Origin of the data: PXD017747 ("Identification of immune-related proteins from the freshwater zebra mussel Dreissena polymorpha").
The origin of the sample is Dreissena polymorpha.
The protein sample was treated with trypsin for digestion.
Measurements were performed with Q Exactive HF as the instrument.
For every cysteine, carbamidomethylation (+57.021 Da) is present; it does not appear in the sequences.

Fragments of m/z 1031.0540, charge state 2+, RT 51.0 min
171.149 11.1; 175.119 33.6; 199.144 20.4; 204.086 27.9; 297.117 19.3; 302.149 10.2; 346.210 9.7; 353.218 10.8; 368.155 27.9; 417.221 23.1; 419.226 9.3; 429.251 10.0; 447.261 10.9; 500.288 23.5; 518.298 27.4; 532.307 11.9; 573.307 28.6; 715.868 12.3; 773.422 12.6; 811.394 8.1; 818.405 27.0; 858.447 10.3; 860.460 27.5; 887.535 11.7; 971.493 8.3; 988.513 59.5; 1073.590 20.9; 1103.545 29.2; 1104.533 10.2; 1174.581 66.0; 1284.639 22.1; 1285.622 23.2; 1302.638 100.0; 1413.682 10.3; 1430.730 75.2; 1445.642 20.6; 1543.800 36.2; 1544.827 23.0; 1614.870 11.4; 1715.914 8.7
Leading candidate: VVFTALKQADQSSIGVNQR, probability 99%
Formula: C89H149N27O29
Calculated mass: 2060.1015 Da
Bonds covered: 14 of 18
From protein: C1q domain-containing protein (DPMN_013942, A0A9D4S304)
Protein positions: 99-117
Taxon: Dreissena polymorpha
Neutral mass: 2060.093 Da
Residues the ladder does not order: S13-I14, G15-V16, N17-Q18
Marked peaks: 171.15 [a2], 175.12 [y1], 199.14 [b2], 346.21 [b3], 417.22 [y3], 419.23 [int. VFTA], 429.25 [b4-H2O], 447.26 [b4], 500.29 [b5-H2O], 518.30 [b5], 573.31 [y5], 715.87 [y13²⁺], 773.42 [y7], 858.45 [y16²⁺], 860.46 [y8], 887.54 [b8], 971.49 [y9-NH3], 988.51 [y9], 1073.59 [b10], 1103.55 [y10], 1174.58 [y11], 1284.64 [y12-H2O], 1285.62 [y12-NH3], 1302.64 [y12], 1413.68 [y13-NH3], 1430.73 [y13], 1543.80 [y14], 1614.87 [y15], 1715.91 [y16]